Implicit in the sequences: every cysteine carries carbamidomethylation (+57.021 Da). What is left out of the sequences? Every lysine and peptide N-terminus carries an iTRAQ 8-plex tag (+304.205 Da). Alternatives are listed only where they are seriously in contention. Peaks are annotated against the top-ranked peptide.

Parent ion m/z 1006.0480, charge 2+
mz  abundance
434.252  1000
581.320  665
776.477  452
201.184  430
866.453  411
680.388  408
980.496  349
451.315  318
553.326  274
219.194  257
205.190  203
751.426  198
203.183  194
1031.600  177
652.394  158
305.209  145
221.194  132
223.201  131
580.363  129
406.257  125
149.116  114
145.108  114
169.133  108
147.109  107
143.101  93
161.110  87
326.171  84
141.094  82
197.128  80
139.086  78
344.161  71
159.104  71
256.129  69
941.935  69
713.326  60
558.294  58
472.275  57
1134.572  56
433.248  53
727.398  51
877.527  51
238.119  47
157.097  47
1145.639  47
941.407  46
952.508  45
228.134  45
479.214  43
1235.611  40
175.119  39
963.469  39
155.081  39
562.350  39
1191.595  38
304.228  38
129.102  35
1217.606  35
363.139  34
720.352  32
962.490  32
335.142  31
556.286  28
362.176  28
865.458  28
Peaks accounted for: y1 at 451.315 | y2 at 580.363 | y4 at 776.477 | y5 at 877.527 | y7 at 1031.600 | y8 at 1145.639 | b1 at 434.252 | b2 at 581.320 | b3 at 680.388 | b4 at 751.426 | b5 at 866.453 | b6 at 980.496 | b8 at 1134.572 | b9 at 1235.611 | y2-18 at 562.350 | b6-18 at 962.490 | b6-17 at 963.469 | b9-18 at 1217.606 | a1 at 406.257 | a2 at 553.326 | a3 at 652.394 | int. PG at 155.081 | int. PV-28 at 169.133 | int. PV at 197.128 | int. PGT-18 at 238.119 | int. PGT at 256.129 | int. PVE at 326.171 | intact tag at 305.209
Candidate: EFVADNPGTPVEK
Posterior probability: 0.99
Chemical formula: C76[13C]14H143N21[15N]2O28 | Calculated mass: 2010.0883 Da | Matched intensity: 64% | Observed mass: 2010.081 Da | Residues the ladder does not order: P7-G8, P10-V11

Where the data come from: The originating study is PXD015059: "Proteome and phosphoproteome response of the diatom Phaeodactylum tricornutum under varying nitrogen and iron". In terms of species, the sample is from Phaeodactylum tricornutum. Sample conditions: material: cells. Digested with trypsin. Mass spectrometer used: LTQ Orbitrap Velos.